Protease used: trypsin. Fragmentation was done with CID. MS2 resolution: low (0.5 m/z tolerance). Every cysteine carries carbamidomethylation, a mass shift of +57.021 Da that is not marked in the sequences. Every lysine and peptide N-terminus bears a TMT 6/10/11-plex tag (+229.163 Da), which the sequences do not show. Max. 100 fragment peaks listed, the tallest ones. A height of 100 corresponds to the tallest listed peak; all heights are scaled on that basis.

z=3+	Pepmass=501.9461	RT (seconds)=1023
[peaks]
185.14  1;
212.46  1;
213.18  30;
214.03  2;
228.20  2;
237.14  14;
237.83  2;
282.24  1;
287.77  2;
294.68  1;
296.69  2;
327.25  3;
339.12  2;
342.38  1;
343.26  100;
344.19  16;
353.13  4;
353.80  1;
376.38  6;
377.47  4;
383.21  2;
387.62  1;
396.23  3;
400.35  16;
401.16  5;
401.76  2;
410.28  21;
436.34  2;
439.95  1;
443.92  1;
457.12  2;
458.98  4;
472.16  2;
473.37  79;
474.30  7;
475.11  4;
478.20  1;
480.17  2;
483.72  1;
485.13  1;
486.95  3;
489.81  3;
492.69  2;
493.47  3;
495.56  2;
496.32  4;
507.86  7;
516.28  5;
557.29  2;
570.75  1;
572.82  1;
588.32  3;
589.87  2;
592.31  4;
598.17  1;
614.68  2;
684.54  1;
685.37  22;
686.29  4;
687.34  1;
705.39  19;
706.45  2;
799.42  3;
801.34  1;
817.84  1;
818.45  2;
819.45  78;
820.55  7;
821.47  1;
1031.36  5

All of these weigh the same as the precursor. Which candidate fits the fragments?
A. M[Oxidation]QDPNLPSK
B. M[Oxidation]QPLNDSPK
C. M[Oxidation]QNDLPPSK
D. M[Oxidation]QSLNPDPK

Option D. Count the b and y ions that match: 2 for A, 5 for B, 2 for C and 15 for D.

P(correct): 99%
Explained peaks: 237.14 y2++, 343.26 y4++, 353.13 b4++, 376.38 y1+, 400.35 y5++, 410.28 b5++, 458.98 b6++, 473.37 y2+, 474.30 y2+ 13C, 516.28 b7++, 588.32 y3+, 592.31 b3+, 685.37 y4+, 686.29 y4+ 13C, 705.39 b4+, 706.45 b4+ 13C, 799.42 y5+, 819.45 b5+, 820.55 b5+ 13C